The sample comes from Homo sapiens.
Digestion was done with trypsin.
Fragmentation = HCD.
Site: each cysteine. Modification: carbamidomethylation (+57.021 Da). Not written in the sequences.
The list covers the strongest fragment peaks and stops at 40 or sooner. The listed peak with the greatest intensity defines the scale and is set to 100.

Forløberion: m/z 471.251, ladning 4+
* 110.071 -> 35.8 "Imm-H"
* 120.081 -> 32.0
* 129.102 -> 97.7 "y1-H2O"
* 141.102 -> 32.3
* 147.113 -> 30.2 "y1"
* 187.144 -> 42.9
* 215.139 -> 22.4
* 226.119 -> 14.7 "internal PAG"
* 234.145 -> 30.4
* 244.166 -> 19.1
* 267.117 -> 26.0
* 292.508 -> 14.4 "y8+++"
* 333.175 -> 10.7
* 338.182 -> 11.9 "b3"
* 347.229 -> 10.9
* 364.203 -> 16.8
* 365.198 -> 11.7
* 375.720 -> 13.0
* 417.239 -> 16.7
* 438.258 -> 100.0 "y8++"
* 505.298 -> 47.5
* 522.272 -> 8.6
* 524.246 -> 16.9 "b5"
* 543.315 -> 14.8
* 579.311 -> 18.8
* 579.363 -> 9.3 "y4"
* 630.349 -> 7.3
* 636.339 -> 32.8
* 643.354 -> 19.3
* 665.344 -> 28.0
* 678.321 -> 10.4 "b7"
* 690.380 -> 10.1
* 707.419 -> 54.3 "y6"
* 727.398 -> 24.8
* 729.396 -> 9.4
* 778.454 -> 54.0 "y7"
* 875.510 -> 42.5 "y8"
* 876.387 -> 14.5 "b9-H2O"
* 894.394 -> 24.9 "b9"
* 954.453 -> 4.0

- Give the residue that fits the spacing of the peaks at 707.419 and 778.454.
  The step is 71.035; alanine (A) has residue mass 71.037 and matches it.

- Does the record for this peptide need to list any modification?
  No.

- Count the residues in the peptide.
  Its length is 18 residues.

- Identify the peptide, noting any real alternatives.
  LSHEGPGSELPAGALYRK
P(correct): 99%

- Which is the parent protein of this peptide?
  Dynactin subunit 1 (DCTN1, Q14203), residues 1134 to 1151.

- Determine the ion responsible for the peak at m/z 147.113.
  The ion y1 accounts for m/z 147.113: the last residue (K), charge 1+.